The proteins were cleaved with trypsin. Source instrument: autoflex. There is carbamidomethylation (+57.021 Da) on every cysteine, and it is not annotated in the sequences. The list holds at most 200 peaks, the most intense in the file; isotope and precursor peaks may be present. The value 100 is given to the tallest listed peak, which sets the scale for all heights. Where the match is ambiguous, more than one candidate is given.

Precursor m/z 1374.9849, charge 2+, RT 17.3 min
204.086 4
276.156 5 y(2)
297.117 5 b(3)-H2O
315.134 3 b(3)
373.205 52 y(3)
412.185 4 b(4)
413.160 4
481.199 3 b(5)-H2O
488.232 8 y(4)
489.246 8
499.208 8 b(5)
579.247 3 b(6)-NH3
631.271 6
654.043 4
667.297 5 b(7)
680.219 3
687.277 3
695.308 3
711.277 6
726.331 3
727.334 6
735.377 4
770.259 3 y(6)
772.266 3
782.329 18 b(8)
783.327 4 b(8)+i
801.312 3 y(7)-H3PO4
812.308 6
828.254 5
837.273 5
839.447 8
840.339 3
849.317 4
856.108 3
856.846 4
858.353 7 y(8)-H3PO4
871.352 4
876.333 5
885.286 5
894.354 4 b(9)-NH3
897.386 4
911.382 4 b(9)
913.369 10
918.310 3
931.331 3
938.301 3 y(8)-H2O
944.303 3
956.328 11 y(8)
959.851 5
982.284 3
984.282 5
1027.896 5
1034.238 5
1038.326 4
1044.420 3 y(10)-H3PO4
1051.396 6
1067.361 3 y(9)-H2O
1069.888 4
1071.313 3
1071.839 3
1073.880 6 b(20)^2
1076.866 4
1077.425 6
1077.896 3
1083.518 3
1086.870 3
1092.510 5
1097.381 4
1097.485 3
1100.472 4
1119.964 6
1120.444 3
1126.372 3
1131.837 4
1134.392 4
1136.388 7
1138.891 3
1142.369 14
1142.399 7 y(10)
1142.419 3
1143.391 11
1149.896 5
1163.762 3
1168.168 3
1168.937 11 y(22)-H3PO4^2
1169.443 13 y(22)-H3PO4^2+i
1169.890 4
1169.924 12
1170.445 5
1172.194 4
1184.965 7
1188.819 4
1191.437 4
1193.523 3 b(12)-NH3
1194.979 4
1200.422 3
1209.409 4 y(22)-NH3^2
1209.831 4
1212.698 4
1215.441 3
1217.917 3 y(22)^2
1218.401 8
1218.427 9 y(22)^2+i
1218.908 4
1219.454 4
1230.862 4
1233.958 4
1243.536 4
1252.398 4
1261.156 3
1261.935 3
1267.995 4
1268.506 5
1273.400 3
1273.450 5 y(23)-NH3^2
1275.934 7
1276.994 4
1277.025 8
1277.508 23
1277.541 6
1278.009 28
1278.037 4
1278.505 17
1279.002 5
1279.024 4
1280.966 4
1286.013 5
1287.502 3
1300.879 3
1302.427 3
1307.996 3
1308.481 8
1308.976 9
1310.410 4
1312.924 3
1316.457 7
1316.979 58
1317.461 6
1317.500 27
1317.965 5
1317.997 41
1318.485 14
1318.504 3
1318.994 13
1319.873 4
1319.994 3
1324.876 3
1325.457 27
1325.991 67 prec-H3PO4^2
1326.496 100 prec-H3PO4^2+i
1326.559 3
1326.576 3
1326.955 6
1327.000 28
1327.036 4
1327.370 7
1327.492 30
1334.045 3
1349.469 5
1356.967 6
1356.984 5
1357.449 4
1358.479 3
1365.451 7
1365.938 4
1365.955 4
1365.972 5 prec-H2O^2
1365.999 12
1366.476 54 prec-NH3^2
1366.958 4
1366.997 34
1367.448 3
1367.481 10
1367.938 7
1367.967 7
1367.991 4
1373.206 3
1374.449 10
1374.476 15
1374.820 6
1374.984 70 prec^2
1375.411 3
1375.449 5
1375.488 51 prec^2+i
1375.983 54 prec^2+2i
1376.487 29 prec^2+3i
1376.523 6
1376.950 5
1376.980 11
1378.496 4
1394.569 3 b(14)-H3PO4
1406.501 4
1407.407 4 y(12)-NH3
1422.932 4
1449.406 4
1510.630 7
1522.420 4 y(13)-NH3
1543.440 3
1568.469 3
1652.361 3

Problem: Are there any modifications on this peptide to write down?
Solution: Yes, this peptide has phosphorylation on S14 and phosphorylation on S20.

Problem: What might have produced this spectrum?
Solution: EGQPSPADEKGNDS(ph)DGEGES(ph)DDPEK (confidence 99%)

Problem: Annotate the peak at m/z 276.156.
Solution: m/z 276.156: y(2), the last 2 residues (EK), charge 1+.

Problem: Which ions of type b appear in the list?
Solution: b3, b4, b5, b7, b8, b9 and b20.